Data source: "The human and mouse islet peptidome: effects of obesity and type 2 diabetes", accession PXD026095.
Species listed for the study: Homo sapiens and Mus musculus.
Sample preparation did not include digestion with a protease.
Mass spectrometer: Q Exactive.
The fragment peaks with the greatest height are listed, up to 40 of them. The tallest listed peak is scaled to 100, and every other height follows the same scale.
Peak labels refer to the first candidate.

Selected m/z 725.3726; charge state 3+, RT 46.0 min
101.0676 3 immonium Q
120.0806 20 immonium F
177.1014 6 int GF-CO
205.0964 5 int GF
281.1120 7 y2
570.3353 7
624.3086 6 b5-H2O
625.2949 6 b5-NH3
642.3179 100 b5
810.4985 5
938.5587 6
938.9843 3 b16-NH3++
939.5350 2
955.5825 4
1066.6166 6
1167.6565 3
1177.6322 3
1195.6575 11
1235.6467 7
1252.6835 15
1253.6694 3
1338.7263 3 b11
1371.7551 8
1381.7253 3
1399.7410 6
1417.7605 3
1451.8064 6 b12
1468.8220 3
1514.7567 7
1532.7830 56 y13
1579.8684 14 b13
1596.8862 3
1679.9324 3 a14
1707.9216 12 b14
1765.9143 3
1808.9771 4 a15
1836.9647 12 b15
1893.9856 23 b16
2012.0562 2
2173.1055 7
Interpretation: QLERDPRIKMALQQEGFD - 0.90
PTMs: none | Precursor error: +0.5 ppm | Matched intensity: 71% | Bond coverage: 7 of 17 | Precursor neutral mass: 2173.096 Da | Order not fixed by the main ion series: Q1-D5, P6-A11, F17-D18